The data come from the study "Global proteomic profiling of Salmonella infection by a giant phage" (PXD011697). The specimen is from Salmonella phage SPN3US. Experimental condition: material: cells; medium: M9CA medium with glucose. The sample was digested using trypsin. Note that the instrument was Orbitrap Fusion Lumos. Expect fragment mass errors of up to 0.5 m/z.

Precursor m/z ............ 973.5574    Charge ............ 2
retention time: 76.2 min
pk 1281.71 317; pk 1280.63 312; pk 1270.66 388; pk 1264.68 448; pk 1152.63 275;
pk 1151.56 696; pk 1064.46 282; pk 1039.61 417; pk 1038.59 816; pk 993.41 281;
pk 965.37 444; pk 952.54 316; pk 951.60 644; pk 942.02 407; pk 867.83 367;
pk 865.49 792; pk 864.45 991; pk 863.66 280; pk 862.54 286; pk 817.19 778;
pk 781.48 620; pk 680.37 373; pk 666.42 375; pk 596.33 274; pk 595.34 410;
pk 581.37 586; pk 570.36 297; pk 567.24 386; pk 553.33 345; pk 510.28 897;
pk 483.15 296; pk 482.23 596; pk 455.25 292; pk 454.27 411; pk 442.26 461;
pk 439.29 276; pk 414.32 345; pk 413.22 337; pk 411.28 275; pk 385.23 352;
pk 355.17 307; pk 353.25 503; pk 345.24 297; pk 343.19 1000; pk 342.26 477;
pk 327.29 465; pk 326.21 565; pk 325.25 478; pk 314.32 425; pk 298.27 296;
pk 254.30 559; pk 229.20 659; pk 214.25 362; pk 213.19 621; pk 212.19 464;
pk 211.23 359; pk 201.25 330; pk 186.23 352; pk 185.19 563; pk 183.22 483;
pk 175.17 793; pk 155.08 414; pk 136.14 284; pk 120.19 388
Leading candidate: LVTPGVVELSGLTVAPTHR [0.99]
Mods: none; Molecular formula: C87H148N24O26; Monoisotopic mass: 1945.0997 Da; Error: +0.3 ppm; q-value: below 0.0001
Fragment annotation: y1 at 175.17, y3 at 413.22, y4 at 510.28, y5 at 581.37, y6 at 680.37, y7 at 781.48, y9 at 951.60, y10 at 1038.59, y11 at 1151.56, y12 at 1280.63, y16^2 at 817.19, b2 at 213.19, b3 at 314.32, b4 at 411.28, b6 at 567.24, b7 at 666.42, a2 at 185.19, y9 M+1 at 952.54, y10 M+1 at 1039.61, y11 M+1 at 1152.63, y12 M+1 at 1281.71